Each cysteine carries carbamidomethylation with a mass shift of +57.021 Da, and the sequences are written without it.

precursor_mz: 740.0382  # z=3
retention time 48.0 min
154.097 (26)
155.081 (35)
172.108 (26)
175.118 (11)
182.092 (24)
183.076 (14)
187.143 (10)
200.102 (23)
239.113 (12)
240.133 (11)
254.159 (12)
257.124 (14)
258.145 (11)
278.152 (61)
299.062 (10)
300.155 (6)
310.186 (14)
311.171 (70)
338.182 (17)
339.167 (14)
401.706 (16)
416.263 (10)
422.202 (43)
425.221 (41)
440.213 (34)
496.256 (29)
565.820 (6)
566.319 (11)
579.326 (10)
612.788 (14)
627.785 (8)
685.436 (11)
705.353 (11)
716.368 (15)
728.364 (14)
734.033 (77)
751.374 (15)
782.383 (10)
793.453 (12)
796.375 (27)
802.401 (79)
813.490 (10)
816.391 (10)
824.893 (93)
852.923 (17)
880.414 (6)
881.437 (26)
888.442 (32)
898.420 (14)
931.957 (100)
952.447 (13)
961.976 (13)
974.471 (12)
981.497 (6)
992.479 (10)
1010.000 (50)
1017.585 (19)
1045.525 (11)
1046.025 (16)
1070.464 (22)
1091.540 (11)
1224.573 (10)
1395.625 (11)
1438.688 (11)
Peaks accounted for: a2 = 172.108 | b2-H2O = 182.092 | b2-NH3 = 183.076 | b2 = 200.102 | b3-H2O = 239.113 | GVT-H2O internal = 240.133 | PR internal = 254.159 | b3 = 257.124 | GVT internal = 258.145 | y2 = 278.152 | b4-H2O = 338.182 | b4-NH3 = 339.167 | y3 = 425.221 | b5-NH3 = 440.213 | y4 = 496.256 | b11-H2O(2+) = 565.820 | PRPLD internal = 579.326 | b14-H2O(2+) = 716.368 | p-H2O(3+) = 734.033 | b15-H2O(2+) = 796.375 | y14(2+) = 824.893 | b16-H2O(2+) = 852.923 | y15(2+) = 881.437 | b17-H2O(2+) = 888.442 | y7 = 898.420 | y16(2+) = 931.957 | b18-H2O(2+) = 961.976 | y17(2+) = 981.497 | y18(2+) = 1010.000 | y19(2+) = 1045.525 | y19(2+) M+1 = 1046.025 | y9 = 1070.464 | y12 = 1395.625
First choice: QAGVTLPRPLDGDECIAFMK (confident)
Modifications: only the fixed ones
Error: +0.3 ppm
Share of listed intensity explained: 62%
Cleavages seen: 12 of 19
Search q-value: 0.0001

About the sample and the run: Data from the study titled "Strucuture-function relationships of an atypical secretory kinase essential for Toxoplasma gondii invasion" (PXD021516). Sample species: Toxoplasma gondii GT1. The digest was prepared with trypsin. Acquisition was done on Q Exactive Plus.